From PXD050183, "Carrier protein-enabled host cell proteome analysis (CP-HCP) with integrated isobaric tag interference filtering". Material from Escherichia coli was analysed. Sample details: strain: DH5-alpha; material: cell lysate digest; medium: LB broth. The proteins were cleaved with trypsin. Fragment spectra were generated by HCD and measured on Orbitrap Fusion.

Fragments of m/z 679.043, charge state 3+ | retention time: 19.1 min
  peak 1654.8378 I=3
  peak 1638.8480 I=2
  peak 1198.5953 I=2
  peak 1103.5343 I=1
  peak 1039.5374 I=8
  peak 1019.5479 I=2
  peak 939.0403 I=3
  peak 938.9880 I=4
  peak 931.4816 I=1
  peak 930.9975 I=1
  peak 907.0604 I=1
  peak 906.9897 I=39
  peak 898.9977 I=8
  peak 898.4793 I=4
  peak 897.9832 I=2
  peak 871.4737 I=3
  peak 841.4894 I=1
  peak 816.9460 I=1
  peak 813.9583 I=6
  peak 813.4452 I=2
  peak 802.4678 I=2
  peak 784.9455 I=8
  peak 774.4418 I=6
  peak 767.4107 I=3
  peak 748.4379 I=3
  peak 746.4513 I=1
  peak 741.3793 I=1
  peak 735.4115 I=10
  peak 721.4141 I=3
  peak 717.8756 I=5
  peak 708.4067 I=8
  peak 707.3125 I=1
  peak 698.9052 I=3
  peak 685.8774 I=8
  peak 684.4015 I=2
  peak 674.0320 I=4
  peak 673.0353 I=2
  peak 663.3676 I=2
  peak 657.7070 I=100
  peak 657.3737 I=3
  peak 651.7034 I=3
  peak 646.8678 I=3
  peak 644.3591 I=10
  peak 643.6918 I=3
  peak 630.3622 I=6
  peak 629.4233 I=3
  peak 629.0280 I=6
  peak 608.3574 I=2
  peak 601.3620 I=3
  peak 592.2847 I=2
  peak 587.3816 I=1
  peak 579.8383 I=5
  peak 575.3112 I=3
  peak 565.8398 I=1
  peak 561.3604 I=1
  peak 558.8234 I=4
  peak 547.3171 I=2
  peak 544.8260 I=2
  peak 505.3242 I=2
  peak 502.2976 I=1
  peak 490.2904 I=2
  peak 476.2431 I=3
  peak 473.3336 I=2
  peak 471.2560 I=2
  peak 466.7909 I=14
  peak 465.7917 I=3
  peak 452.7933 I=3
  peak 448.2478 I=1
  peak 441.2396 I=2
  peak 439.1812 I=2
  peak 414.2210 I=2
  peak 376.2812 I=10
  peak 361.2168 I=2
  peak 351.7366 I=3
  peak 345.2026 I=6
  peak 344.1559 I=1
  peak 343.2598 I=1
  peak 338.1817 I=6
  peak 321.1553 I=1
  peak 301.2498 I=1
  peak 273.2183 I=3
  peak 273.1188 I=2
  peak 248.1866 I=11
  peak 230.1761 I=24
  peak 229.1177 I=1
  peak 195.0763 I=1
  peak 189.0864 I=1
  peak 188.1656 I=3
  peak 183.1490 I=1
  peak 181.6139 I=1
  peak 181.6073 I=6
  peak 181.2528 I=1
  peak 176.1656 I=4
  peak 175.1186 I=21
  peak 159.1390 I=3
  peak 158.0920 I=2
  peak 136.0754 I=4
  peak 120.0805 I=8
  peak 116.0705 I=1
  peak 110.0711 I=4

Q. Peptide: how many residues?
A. 13 residues long.

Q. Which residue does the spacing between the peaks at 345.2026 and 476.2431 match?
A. A gap of 131.0405 fits methionine (M), residue mass 131.0405.

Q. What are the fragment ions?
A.
175.1186  y1 +R
502.2976  y4 +VLD
601.3620  y5 +V
1103.5343  y9
345.2026  b1 +(tmt)-D
476.2431  b2 +M
575.3112  b3 +V
466.7909  b4(2+) +K(tmt)
579.8383  b6(2+) +PE
644.3591  b7(2+) +E
717.8756  b8(2+) +M(ox)
767.4107  b9(2+) +V
816.9460  b10(2+) +V
930.9975  b12(2+) +LD
158.0920  y1-NH3
273.1188  y2-NH3
448.2478  a2
547.3171  a3
657.7070  precursor-CH4SO(3+)
673.0353  precursor-H2O(3+)

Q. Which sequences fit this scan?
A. {"(tmt)-DMVK(tmt)PEEM(ox)VVLDR": "99%"}

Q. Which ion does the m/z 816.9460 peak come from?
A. The peak at m/z 816.9460 is the ion b10(2+), which here means the first 10 residues (DMVKPEEMVV), charge 2+.